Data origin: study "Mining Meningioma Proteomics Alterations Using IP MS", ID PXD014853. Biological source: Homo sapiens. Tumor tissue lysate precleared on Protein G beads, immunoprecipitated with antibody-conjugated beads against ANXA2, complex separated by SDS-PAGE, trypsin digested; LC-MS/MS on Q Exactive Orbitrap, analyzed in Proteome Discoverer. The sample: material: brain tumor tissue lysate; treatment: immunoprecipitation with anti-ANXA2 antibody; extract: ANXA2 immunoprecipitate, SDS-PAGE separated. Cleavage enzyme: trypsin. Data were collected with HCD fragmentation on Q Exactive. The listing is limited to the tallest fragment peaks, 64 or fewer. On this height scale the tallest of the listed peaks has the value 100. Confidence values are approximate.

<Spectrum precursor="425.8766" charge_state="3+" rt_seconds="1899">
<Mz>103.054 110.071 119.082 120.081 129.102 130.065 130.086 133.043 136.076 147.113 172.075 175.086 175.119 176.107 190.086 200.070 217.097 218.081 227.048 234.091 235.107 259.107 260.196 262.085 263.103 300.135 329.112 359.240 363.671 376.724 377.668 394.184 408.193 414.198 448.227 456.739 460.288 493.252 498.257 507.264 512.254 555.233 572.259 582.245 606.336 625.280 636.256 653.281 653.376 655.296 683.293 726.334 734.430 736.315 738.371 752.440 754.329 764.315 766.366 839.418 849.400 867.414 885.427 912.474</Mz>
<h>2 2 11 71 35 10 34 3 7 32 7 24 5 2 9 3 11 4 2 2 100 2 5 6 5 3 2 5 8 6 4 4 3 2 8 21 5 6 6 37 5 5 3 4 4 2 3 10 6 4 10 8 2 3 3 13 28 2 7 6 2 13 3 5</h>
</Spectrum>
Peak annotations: {"y(1)": 147.113, "y(2)": 260.196, "y(5)": 653.376, "y(6)": 752.440, "y(6)++": 376.724, "y(7)": 912.474, "y(7)++": 456.739, "y(8)++": 507.264, "b(2)": 263.103, "y(1)-H2O": 129.102, "y(1)-NH3": 130.086, "y(7)-NH3++": 448.227, "y(8)-H2O++": 498.257, "a(2)": 235.107, "internal TC(+57.02)-CO": 234.091, "internal TC(+57.02)": 262.085, "internal H(+57.02)QA": 394.184, "internal VH(+57.02)QA": 493.252, "internal TC(+57.02)VH(+57.02)": 555.233, "internal C(+57.02)VH(+57.02)Q": 582.245, "immonium H": 110.071, "immonium F": 120.081, "immonium C(cam)": 133.043}
Top candidate: DFTC(+57.02)VH(+57.02)QALK
Match probability: 70%
Precursor neutral mass: 1274.608 Da